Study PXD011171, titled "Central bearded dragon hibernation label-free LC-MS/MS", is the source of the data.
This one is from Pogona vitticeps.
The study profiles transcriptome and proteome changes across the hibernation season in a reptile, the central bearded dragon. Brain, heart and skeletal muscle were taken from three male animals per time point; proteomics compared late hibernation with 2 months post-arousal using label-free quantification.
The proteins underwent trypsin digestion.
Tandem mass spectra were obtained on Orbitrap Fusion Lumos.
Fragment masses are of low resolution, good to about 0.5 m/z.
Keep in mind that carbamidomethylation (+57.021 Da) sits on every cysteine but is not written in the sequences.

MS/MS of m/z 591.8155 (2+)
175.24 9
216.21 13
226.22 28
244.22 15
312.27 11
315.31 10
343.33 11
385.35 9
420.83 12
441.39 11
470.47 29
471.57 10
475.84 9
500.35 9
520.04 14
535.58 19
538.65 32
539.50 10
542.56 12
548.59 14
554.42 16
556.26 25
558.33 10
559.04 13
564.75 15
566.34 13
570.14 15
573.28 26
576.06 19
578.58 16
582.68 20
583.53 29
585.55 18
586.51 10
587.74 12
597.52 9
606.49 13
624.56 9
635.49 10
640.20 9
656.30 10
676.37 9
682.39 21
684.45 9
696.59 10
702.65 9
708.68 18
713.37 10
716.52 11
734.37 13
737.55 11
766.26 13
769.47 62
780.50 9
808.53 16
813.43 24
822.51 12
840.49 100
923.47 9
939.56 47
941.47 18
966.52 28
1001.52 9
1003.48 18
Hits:
#1 GSVVASQIEHR (very high)
Chemical formula: C49H83N17O17; Calculated monoisotopic mass: 1181.6153 Da; Precursor mass error: +1.0 ppm; Organism: Pogona vitticeps; Observed mass: 1181.616 Da; Order taken from the database: G1-S2
Marked peaks: y1 (175.24), a3 (216.21), b3-H2O (226.22), b3 (244.22), y2 (312.27), a4 (315.31), b4 (343.33), y6++ (385.35), y7++ (420.83), y3 (441.39), y8++ (470.47), y9++ (520.04), y4 (554.42), y5 (682.39), y6 (769.47), y7-H2O (822.51), y7 (840.49), y8 (939.56)